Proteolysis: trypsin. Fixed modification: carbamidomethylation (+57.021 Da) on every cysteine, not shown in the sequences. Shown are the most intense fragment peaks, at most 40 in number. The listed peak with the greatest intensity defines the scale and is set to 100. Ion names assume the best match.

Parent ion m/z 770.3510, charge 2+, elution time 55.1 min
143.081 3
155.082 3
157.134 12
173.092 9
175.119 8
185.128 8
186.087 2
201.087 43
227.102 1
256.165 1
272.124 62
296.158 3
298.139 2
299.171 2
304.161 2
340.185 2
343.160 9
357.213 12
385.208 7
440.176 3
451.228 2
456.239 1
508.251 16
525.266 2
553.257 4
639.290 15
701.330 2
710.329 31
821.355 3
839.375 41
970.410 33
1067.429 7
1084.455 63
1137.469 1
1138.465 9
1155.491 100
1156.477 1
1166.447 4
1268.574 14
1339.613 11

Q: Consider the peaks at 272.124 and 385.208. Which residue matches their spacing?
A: That is a gap of 113.084, so it matches leucine or isoleucine (L/I) (residue mass 113.084).

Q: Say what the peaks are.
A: 157.134 (internal AI-CO); 173.092 (a2); 175.119 (y1); 185.128 (internal AI); 186.087 (internal AN); 201.087 (b2); 256.165 (internal AIA); 272.124 (b3); 299.171 (internal IAN); 304.161 (y2); 357.213 (a4); 385.208 (b4); 451.228 (y3); 508.251 (y4); 553.257 (b6-NH3); 639.290 (y5); 701.330 (b7); 710.329 (y6); 821.355 (y7-H2O); 839.375 (y7); 970.410 (y8); 1067.429 (y9-NH3); 1084.455 (y9); 1138.465 (y10-NH3); 1155.491 (y10); 1268.574 (y11); 1339.613 (y12)

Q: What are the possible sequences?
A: AEAIANMEAMGFER (99%)